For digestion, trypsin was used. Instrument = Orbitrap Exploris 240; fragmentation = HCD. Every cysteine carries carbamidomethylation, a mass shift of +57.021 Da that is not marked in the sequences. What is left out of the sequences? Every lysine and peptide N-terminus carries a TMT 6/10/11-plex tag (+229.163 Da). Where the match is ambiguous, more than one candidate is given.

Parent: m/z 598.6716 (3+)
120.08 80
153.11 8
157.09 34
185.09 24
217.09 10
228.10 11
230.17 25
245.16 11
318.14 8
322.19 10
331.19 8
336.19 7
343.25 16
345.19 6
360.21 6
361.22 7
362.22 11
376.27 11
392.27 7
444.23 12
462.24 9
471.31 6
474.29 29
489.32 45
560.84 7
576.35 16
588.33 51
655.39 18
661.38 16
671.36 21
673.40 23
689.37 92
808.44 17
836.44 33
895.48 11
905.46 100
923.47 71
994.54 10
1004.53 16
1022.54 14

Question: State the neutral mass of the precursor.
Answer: 1792.993 Da, where the mass equals 3 times (m/z − 1.00728).

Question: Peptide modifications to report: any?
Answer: Yes, this peptide has oxidation on P11.

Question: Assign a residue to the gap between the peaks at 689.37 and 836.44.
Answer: That is a gap of 147.07, so it matches phenylalanine (F) (residue mass 147.07).

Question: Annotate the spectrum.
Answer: 376.27 y1+, 489.32 y2+, 245.16 y2++, 576.35 y3+, 673.40 y4+, 343.25 b1+, 474.29 b2+, 588.33 b3+, 689.37 b4+, 836.44 b5+, 923.47 b6+, 1022.54 b7+, 471.31 y2-H2O+, 655.39 y4-H2O+, 671.36 b4-H2O+, 905.46 b6-H2O+, 1004.53 b7-H2O+, 661.38 a4+, 808.44 a5+, 895.48 a6+, 994.54 a7+, 157.09 int PS-CO, 185.09 int PS, 120.08 F immonium, 230.17 intact tag

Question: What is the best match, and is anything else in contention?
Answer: IMNTFSVVPSP[Oxidation]K
Probability correct: 90%

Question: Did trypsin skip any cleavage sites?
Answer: No missed cleavages.

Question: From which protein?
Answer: Tubulin beta-3 chain (Tubb3, Q9ERD7), residues 163 to 174 (shared; other genes: 3).